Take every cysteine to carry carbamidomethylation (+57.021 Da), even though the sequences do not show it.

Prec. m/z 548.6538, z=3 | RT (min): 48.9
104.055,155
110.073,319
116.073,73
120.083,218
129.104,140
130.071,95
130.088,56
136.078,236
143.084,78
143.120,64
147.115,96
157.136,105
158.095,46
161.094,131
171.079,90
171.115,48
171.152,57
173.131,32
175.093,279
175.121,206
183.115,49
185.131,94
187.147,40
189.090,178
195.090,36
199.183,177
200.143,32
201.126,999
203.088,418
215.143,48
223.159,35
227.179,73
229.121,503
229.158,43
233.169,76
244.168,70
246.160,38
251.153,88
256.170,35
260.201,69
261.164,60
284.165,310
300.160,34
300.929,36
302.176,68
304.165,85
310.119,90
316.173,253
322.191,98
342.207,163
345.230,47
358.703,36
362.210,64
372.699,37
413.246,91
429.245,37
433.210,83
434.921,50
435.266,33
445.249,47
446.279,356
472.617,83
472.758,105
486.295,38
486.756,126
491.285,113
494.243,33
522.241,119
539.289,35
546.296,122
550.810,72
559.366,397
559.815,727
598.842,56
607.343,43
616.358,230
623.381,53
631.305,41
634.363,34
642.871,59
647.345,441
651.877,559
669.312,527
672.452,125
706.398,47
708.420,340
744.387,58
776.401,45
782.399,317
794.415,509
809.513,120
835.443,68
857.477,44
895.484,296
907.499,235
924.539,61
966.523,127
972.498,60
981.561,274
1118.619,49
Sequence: DLIALHGDHLITVAR
Conf.: 99%
Runners-up: none
Modifications: none
Theoretical neutral mass: 1642.9155 Da
Precursor mass error: +14.6 ppm
Bonds covered: 13 of 14
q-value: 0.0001
Source protein: Homoserine dehydrogenase (hom, A0A1D2KIY0)
Residues: 106-120
Species: Brochothrix thermosphacta
Peak assignments: 110.073: Imm-H; 143.120: int. VA-CO; 157.136: int. IA-CO; 158.095: y1-NH3; 171.115: int. VA; 175.121: y1; 185.131: int. IA; 187.147: int. IT-CO; 195.090: int. HG; 199.183: int. LI-CO; 201.126: a2; 215.143: int. IT; 223.159: int. LH-CO; 227.179: int. LI; 229.121: b2; 246.160: y2; 251.153: int. LH; 310.119: int. HGD; 322.191: int. ALH; 342.207: b3; 345.230: y3; 413.246: b4; 434.921: y12(3+); 446.279: y4; 472.617: y13(3+); 486.756: b9(2+); 491.285: y9(2+); 550.810: y10-H2O(2+); 559.366: y5; 559.815: y10(2+); 616.358: y11(2+); 642.871: y12-H2O(2+); 651.877: y12(2+); 672.452: y6; 708.420: y13(2+); 809.513: y7; 835.443: b8; 924.539: y8; 972.498: b9; 981.561: y9; 1118.619: y10
Apparently also in the isolation window: STLFTLEER (2+), giving 189.090: b2; 302.176: b3; 304.165: y2; 433.210: y3; 546.296: y4; 647.345: y5; 794.415: y6; 907.499: y7

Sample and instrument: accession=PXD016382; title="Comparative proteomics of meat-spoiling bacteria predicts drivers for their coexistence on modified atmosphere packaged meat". Sample conditions: material: bacterial cells; medium: meat simulation medium; time: exponential growth phase. The digestion used trypsin. Precursors were fragmented using HCD; instrument: Q Exactive HF-X.